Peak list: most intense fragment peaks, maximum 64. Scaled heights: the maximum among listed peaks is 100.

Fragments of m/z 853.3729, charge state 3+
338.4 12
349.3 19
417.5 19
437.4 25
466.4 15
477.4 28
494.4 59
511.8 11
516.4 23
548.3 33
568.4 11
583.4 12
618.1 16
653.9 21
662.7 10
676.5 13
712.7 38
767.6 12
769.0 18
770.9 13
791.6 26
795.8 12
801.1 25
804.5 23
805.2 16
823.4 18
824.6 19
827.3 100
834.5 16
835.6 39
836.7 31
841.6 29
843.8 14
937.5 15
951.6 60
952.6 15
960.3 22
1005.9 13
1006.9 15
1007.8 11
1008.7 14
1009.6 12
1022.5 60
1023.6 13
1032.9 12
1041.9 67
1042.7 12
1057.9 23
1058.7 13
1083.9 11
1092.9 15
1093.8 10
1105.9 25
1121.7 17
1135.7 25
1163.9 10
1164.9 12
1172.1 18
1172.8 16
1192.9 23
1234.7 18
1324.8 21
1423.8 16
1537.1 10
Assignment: SQC[+57.0215]TYSNPEGTVVLAC[+57.0215]DQAQC[+71.0371]R
Chance of being right: 0.70
Could also be: other [0.30]
Measured neutral mass: 2557.097 Da
Assigned peaks: 349.3 is y(2) | 548.3 is y(4) | 676.5 is y(5) | 791.6 is y(6) | 951.6 is y(7) | 1022.5 is y(8) | 1135.7 is y(9) | 568.4 is y(9)++ | 1234.7 is y(10) | 618.1 is y(10)++ | 960.3 is y(17)++ | 1172.1 is y(20)++ | 841.6 is b(7) | 1324.8 is b(12) | 1423.8 is b(13) | 712.7 is b(13)++ | 769.0 is b(14)++ | 804.5 is b(15)++ | 1105.9 is b(20)++ | 1192.9 is b(21)++ | 823.4 is b(7)-H2O | 477.4 is y(3) or b(4) | 1032.9 is b(19)-H2O++ or y(18)-H2O++ | 1041.9 is y(18)++ or b(19)++ | 952.6 is y(7) isotope | 1023.6 is y(8) isotope

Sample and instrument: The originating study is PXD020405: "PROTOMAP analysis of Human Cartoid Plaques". Sample species: Homo sapiens. Sample details: material: carotid atherosclerotic plaque tissue; clinical group: carotid atherosclerosis; method: SDS-PAGE in-gel tryptic digest, label-free LC-MS/MS; fraction: gel band 6. The proteins had been digested by trypsin. Precursors were fragmented using CID. Fragment tolerance: 0.5 m/z.